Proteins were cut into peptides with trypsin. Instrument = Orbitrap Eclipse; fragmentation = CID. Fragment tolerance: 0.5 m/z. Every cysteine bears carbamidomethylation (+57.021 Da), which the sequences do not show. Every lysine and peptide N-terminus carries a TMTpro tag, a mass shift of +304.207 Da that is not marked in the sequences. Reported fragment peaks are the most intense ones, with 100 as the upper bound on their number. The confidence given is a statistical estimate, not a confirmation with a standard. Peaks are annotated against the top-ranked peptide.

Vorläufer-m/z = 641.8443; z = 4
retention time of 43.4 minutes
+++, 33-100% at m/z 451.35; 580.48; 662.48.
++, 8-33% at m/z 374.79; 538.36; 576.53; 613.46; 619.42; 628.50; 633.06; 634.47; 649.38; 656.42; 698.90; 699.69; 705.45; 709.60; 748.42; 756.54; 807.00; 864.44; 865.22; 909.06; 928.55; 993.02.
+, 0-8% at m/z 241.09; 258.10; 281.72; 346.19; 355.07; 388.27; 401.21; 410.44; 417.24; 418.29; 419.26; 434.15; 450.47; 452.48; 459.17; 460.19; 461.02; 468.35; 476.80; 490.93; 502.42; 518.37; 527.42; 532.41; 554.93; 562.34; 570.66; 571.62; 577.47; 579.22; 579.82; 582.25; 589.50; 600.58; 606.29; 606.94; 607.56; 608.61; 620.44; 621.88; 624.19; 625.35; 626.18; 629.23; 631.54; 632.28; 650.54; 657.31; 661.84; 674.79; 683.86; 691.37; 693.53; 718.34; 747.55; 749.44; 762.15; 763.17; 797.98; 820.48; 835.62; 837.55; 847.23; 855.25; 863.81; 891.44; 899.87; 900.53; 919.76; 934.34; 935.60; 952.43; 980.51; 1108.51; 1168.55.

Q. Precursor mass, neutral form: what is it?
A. In daltons, 2563.348, from (m/z − 1.00728) × 4.

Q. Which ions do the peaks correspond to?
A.
mz,ion
374.79,b4(2+)
419.26,y4(2+)
451.35,y1
452.48,y1+i
476.80,y5(2+)
562.34,y2-H2O
580.48,y2
634.47,b6(2+)
649.38,b3 or y8(2+)
698.90,b7(2+)
709.60,y3
748.42,b4
749.44,b4+i
756.54,b8(2+)
807.00,b9(2+)
835.62,b5
837.55,y4
864.44,b10(2+)
909.06,y10(2+)
928.55,b11(2+)
952.43,y5
993.02,b12(2+)
1168.55,y7

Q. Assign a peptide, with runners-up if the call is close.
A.
- ETNVSKEDTDQEEK (prob. 0.99)

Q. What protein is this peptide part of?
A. PC4 and SFRS1-interacting protein (Psip1, Q99JF8), residues 114 to 127.

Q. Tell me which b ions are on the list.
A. b4, b5, b6, b7, b8, b9, b10, b11 and b12.

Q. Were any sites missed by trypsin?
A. 1: after K6.

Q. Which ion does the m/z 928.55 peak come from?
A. m/z 928.55 represents b11(2+), namely the first 11 residues (ETNVSKEDTDQ), charge 2+.